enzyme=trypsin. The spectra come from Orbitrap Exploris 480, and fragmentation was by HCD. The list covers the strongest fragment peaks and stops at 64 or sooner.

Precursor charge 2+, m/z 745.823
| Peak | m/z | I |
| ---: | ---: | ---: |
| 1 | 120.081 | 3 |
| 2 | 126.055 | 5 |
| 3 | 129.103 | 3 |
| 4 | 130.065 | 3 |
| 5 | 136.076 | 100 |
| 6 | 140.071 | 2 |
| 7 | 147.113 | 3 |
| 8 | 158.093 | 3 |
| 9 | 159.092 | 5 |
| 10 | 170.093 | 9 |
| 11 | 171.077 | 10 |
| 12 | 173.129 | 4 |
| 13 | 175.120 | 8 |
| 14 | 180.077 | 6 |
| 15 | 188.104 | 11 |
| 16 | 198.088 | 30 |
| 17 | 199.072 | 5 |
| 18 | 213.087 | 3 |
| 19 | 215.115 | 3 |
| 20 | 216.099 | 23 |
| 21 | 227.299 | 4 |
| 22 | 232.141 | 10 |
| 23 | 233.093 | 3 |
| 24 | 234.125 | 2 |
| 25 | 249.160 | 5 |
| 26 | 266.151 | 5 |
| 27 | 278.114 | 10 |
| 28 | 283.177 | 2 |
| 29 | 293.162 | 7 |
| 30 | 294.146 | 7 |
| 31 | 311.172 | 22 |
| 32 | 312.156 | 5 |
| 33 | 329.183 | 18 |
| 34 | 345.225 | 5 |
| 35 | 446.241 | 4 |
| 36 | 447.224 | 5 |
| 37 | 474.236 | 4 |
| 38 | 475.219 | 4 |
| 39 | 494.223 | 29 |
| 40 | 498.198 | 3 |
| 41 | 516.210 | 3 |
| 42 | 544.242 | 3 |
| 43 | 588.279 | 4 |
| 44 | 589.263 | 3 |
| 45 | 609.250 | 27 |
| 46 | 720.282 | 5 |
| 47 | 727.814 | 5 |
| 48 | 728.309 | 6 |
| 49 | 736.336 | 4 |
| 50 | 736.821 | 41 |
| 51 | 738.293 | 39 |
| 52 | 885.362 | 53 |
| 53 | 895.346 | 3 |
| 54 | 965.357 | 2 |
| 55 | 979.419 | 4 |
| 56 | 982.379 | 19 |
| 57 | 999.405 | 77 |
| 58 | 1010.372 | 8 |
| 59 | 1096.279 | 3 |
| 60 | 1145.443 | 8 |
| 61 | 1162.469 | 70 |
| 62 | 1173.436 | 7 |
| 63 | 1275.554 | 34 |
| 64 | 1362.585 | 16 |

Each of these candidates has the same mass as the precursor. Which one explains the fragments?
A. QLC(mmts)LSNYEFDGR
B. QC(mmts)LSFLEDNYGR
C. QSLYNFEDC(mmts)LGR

The answer is QSLYNFEDC(mmts)LGR, option C. A count of matched b and y ions gives 3 for A, 3 for B and 13 for C.

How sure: firm, 99%
Assignments: 120.081 immonium F, 136.076 immonium Y, 158.093 y1-NH3, 175.120 y1, 188.104 a2, 198.088 b2-H2O, 199.072 b2-NH3, 215.115 y2-NH3, 216.099 b2, 232.141 y2, 278.114 int YN, 311.172 b3-H2O, 312.156 b3-NH3, 329.183 b3, 345.225 y3, 474.236 b4-H2O, 475.219 b4-NH3, 494.223 y4, 588.279 b5-H2O, 589.263 b5-NH3, 609.250 y5, 720.282 y6-H2O, 736.336 b6-NH3, 736.821 precursor-H2O 2+, 738.293 y6, 885.362 y7, 979.419 b8-H2O, 982.379 y8-NH3, 999.405 y8, 1145.443 y9-NH3, 1162.469 y9, 1275.554 y10, 1362.585 y11